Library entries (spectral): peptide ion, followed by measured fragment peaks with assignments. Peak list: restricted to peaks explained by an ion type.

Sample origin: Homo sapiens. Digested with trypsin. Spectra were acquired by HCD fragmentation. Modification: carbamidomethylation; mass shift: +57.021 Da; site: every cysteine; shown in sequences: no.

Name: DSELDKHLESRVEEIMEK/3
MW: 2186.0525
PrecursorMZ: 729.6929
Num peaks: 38
175.072 15 a2
185.056 11 b2-H2O
203.066 20 b2
215.139 12 internal EL-CO
243.134 13 internal EL
258.145 41 y2-H2O
276.155 33 y2
314.098 53 b3-H2O
332.109 48 b3
407.196 22 y3
445.194 14 b4
520.281 17 y4
560.221 19 b5
560.787 64 y9^2+
619.323 23 y15^3+
625.307 14 y10^2+
662.339 16 y16^3+
662.673 25 y16^3+ M+1
681.851 19 y11^2+
691.348 69 y17^3+
723.689 46 precursor-H2O^3+
724.023 100 precursor-NH3^3+
750.380 86 y12^2+
769.875 12 b13^2+
807.362 19 b7-H2O
814.429 40 y13^2+
834.397 51 b14^2+
871.942 67 y14^2+
877.439 20 y7
882.431 11 b15-NH3^2+
890.941 58 b15^2+
928.489 38 y15^2+
938.458 12 b8
956.458 40 b16^2+
956.961 54 b16^2+ M+1
993.005 10 y16^2+
1020.982 57 b17^2+
1067.501 29 b9
ID confidence: 0.99